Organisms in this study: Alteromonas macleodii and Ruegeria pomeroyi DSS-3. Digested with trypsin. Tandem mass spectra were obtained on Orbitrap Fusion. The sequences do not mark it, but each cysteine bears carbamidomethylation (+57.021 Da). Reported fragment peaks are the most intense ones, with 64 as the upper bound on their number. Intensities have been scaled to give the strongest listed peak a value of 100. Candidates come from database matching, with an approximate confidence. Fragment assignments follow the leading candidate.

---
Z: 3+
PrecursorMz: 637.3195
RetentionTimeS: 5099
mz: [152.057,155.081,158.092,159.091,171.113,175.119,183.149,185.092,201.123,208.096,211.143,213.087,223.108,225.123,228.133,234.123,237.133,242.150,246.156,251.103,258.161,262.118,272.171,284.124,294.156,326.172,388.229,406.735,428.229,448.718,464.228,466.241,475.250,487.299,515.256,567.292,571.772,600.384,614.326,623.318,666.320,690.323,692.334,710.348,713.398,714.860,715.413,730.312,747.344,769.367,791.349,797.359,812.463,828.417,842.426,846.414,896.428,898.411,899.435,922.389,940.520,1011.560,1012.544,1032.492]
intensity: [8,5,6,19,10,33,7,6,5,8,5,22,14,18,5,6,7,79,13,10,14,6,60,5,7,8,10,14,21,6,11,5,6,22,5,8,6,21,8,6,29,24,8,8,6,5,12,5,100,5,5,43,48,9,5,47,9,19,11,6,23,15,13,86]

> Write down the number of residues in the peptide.
It contains 18 residues.

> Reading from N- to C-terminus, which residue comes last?
R (arginine).

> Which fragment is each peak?
158.092 y1-NH3 | 175.119 y1 | 272.171 y2 | 515.256 y4 | 614.326 y5 | 623.318 b6 | 692.334 b7-H2O | 710.348 b7 | 713.398 y6 | 828.417 y7 | 898.411 b9 | 1012.544 y9

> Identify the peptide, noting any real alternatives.
HLETAASMGLADVVQDPR - 99%
Apparently also in the isolation window: VHGVSDAMVAGAPDIVAAAR/3 at m/z 636.33, with 237.133 b2 | 246.156 y2 | 294.156 b3 | 388.229 y4 | 487.299 y5 | 600.384 y6 | 666.320 b7 | 715.413 y7 | 797.359 b8 | 812.463 y8 | 896.428 b9 | 940.520 y10 | 1011.560 y11